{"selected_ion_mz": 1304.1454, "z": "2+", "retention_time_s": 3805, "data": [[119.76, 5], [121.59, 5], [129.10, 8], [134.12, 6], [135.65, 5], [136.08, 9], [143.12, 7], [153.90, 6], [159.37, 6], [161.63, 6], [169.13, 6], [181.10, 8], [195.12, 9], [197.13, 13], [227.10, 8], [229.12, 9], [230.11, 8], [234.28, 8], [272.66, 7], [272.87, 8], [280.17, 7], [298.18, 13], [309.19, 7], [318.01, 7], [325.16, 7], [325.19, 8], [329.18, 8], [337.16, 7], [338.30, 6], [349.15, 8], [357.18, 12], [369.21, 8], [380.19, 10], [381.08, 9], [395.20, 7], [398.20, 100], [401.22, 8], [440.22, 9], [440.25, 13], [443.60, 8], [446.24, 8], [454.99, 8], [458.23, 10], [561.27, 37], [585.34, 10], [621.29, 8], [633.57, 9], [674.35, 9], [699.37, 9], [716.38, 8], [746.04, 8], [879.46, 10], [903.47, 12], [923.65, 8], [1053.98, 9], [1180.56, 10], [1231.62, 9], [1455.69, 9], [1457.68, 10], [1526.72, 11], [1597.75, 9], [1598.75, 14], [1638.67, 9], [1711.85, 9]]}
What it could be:
1) LDQTPTVAAIAAFQDYLDLYPN[Ammonia-loss]GK, 0.35
Identified fragments: 398.20 is y4 | 561.27 is y5 | 674.35 is y6 | 1180.56 is y10 | 1455.69 is y12 | 1526.72 is y13 | 1597.75 is y14 | 229.12 is b2 | 357.18 is b3 | 458.23 is b4 | 129.10 is y1-H2O | 380.19 is y4-H2O | 440.22 is b4-H2O | 879.46 is b9-H2O | 329.18 is a3 | 280.17 is internal PTV-H2O | 298.18 is internal PTV | 369.21 is internal PTVA | 440.25 is internal PTVAA | 136.08 is Y immonium | 1598.75 is y14 isotope

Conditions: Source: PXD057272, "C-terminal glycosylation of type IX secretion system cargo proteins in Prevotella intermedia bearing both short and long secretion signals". Taxon: Prevotella intermedia ATCC 25611 = DSM 20706. Conditions of this sample: strain: ATCC 25611; medium: brain-heart infusion and tryptic soy broth with hemin, vitamin K and cysteine; time: 24 h growth. Protease used: trypsin. Instrument = Orbitrap Fusion Lumos.